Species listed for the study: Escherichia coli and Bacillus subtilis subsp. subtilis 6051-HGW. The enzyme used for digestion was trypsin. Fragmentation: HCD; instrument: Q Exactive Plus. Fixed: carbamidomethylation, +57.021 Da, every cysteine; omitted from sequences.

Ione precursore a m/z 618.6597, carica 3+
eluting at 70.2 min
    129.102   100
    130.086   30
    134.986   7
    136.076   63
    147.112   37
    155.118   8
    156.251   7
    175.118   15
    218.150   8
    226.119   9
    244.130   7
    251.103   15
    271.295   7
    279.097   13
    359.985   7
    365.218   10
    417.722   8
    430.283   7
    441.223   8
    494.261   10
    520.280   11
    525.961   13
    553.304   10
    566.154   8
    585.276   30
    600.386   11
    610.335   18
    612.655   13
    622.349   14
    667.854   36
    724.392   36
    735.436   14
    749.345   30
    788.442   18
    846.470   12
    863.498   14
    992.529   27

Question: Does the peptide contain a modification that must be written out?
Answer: No modification to report.

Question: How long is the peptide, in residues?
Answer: 15 residues long.

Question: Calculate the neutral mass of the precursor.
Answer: 1852.957 Da [(m/z − 1.00728) × 3].

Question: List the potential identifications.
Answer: YDKLDNIEQLKEFAK (firm)

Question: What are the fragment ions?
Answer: 129.102: y1-H2O, 130.086: y1-NH3, 136.076: immonium Y, 147.112: y1, 218.150: y2, 244.130: internal-DK, 251.103: a2, 279.097: b2, 365.218: y3, 494.261: y4, 520.280: b4, 525.961: y13³⁺, 610.335: y10²⁺, 612.655: prec-H2O³⁺, 622.349: y5, 667.854: y11²⁺, 724.392: y12²⁺, 735.436: y6, 749.345: b6, 788.442: y13²⁺, 846.470: y7-NH3, 863.498: y7, 992.529: y8